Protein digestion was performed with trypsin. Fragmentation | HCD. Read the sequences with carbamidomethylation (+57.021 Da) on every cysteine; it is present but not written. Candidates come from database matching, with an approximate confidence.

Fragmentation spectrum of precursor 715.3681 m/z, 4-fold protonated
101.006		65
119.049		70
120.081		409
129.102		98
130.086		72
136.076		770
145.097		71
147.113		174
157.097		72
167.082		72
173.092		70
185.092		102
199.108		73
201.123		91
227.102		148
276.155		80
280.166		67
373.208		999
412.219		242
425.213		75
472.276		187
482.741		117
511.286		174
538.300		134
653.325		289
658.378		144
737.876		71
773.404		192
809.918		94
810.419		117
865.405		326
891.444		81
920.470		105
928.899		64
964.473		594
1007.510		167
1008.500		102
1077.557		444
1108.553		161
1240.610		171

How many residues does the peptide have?
It contains 26 residues.

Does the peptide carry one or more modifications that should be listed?
Modifications to report: none.

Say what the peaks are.
  147.113 y1 +K
  276.155 y2 +E
  373.208 y3 +P
  472.276 y4 +V
  658.378 y6 +SV
  773.404 y7 +D
  920.470 y8 +F
  1007.510 y9 +S
  1108.553 y10 +T
  809.918 y15 2+
  891.444 y16 2+ +Y
  201.123 b2 +SL
  425.213 b4 +SH
  538.300 b5 +I
  653.325 b6 +D
  865.405 b8 +PD
  964.473 b9 +V
  482.741 b9 2+
  1077.557 b10 +L
  1240.610 b11 +Y
  129.102 y1-H2O
  130.086 y1-NH3
  157.097 internal PS-CO
  167.082 internal PS-H2O
  185.092 internal PS
  199.108 internal PE-CO
  227.102 internal PE
  412.219 internal PSLN
  511.286 internal PSLNV
  120.081 immonium F
  136.076 immonium Y
  810.419 y15 2+ iso1

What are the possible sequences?
- SLSHIDPDVLYPSLNVTSFDSVVPEK, very strong

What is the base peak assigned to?
The m/z 373.208 peak is y3, meaning the last 3 residues (PEK), charge 1+.